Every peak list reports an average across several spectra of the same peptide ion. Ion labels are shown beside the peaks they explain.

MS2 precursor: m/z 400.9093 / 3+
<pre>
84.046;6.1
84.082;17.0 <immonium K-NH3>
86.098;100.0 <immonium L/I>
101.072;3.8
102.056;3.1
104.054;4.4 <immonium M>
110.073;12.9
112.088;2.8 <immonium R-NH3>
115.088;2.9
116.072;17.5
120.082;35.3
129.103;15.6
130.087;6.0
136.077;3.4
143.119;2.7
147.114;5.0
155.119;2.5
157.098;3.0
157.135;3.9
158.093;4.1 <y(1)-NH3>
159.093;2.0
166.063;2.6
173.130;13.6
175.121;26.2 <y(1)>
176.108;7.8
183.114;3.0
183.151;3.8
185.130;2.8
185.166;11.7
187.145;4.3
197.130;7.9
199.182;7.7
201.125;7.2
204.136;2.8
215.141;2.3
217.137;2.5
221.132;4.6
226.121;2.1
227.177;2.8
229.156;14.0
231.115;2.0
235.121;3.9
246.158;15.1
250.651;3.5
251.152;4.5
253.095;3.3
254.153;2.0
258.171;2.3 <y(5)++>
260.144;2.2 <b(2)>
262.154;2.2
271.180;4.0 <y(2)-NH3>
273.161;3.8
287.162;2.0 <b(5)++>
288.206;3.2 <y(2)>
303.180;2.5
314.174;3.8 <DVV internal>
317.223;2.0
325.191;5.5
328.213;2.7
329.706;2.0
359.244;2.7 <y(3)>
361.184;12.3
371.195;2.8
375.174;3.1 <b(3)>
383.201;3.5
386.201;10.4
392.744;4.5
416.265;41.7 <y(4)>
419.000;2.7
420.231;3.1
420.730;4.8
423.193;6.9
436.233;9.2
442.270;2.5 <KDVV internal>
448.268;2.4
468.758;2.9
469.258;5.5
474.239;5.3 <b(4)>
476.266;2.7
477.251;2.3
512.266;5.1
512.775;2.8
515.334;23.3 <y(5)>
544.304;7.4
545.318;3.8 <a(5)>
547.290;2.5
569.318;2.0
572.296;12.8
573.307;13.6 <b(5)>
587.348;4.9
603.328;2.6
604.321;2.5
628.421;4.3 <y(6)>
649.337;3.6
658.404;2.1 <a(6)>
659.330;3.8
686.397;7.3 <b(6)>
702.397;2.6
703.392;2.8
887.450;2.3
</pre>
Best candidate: MKDVVIVGALR 99%
Matched intensity: 40%; Order not shown by the fragments: M1-K2

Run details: The sample under study is from Escherichia coli. Fragmented using HCD.